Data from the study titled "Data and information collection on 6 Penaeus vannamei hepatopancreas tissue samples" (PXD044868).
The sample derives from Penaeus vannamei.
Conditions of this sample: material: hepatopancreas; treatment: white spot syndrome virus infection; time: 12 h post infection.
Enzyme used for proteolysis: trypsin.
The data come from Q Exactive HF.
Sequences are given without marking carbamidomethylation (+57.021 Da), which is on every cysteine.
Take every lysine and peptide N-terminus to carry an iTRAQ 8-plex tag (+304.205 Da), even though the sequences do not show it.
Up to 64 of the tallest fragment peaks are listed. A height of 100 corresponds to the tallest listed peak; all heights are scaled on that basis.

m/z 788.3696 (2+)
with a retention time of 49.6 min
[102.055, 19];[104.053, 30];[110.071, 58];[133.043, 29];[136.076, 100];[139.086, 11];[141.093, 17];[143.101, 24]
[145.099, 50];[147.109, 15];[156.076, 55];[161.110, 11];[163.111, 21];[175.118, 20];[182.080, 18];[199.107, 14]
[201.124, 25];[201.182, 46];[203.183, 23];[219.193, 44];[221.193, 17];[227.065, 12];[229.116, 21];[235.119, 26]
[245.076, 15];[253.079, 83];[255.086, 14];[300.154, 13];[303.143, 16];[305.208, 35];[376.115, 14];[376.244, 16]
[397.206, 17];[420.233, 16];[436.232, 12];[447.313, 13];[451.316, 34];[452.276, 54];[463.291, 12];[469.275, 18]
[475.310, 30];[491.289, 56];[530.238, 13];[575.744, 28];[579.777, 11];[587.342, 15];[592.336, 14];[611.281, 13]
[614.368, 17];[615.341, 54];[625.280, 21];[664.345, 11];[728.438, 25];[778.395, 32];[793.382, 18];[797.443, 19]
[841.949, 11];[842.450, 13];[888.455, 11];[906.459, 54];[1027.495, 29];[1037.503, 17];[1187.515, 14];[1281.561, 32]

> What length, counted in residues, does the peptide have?
A total of 10 residues.

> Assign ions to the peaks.
y1+	182.080
b1+	491.289
b2+	592.336
b4+	778.395
b5+	906.459
b6+	1037.503
b8+	1281.561
b5-H2O+	888.455
a1+	463.291
internal MED	376.115
immonium E	102.055
immonium M	104.053
immonium Y	136.076

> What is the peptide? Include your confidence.
WTGEQMEDLY
Match probability: 99%

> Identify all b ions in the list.
b1, b2, b4, b5, b6 and b8.

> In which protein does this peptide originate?
Putative m7GpppX diphosphatase isoform X1 (C7M84_008200, A0A3R7MDD4), residues 3 to 12.

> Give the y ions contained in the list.
y1.